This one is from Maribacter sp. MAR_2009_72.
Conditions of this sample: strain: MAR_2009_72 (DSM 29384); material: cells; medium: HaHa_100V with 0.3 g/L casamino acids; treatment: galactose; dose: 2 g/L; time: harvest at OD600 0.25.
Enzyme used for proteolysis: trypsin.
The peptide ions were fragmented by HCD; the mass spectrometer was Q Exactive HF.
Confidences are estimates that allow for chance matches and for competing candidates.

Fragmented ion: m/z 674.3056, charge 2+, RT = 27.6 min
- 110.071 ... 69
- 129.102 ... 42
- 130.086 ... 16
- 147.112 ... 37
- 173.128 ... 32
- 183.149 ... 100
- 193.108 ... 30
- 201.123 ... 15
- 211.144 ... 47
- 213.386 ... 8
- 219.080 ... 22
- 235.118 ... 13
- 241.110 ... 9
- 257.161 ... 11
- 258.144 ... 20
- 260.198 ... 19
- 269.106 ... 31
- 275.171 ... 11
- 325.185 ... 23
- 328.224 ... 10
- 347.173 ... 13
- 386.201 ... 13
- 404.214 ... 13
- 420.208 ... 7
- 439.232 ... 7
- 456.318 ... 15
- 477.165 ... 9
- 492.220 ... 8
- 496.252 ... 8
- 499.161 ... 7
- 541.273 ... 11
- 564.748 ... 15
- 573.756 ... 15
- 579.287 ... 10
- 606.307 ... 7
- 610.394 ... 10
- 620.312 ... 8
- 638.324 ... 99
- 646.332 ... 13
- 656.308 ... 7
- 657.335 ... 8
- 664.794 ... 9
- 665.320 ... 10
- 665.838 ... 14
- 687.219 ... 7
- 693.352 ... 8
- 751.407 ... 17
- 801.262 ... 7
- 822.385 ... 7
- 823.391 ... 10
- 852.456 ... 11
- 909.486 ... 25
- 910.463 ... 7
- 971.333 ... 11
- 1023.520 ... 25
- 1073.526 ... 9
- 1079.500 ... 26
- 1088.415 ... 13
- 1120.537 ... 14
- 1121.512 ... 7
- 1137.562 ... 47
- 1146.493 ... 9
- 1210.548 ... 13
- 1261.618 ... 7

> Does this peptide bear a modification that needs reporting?
No reportable modification.

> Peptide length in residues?
The peptide has 12 residues.

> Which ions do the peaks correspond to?
147.112 -> y1, 260.198 -> y2, 1079.500 -> y10, 1210.548 -> y11, 269.106 -> b2, 499.161 -> b4, 687.219 -> b6, 801.262 -> b7, 1088.415 -> b10, 129.102 -> y1-H2O, 130.086 -> y1-NH3, 971.333 -> b9-H2O, 241.110 -> a2, 110.071 -> immonium H

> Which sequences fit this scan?
HMDDMGNSTVIK - 0.99

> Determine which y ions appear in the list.
y1, y2, y10 and y11.